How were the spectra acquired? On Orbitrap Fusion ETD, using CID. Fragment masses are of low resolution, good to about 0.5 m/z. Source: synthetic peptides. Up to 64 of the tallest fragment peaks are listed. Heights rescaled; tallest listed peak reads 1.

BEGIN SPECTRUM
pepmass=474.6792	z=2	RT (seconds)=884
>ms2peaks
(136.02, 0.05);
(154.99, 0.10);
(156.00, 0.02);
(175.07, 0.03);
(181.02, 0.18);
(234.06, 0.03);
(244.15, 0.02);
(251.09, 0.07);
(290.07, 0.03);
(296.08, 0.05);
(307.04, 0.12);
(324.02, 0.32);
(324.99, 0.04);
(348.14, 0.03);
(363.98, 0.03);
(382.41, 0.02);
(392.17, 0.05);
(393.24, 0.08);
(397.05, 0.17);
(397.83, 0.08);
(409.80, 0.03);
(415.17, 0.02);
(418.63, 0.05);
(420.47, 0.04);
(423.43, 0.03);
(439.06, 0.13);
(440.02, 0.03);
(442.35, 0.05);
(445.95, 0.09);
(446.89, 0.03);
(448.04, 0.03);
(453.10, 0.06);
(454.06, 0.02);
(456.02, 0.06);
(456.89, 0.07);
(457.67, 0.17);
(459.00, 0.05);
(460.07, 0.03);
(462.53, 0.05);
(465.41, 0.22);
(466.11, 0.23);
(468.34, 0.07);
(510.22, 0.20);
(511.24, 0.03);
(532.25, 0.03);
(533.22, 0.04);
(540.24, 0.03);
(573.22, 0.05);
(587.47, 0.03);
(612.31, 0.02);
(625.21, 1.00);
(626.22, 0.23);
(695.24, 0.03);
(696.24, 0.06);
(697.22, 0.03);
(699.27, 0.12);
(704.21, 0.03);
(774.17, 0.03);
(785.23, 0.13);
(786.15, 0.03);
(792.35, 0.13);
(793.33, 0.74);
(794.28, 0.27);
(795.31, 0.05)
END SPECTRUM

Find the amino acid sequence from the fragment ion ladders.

Precursor m/z 474.6792, charge 2+, neutral mass 947.344 Da.

Here is the y series, read from the C-terminus and starting from water plus a proton (19.018):
y1 175.07: +156.05 = R
y2 290.07: +115.00 = D
y3 453.10: +163.03 = Y
y4 510.22: +57.12 = G
y5 625.21: +114.99 = D
y6 785.23: +160.02 = C(+57.02)
Last y -> MH+ (whole peptide): 163.12 = Y

The b ions, taken from the N-terminus, build up from a proton (1.007):
b2 324.02: +323.01 = a gap, perhaps C(+57.02) + Y, or H + W
b3 439.06: +115.04 = D
b(n) 774.17: +335.11 = unidentified residues
Gap from the last b ion to MH+ - H2O: 156.17 = R

It matches YC[Carbamidomethyl]DGYDR, which is 947.344 Da by calculation.

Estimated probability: 0.99
Ions assigned:
175.07  y1
290.07  y2
296.08  a2
307.04  b2-17
324.02  b2
393.24  y6^2
439.06  b3
440.02  b3 M+1
453.10  y3
454.06  y3 M+1
465.41  p-18^2
510.22  y4
511.24  y4 M+1
625.21  y5
626.22  y5 M+1
774.17  b6
785.23  y6
786.15  y6 M+1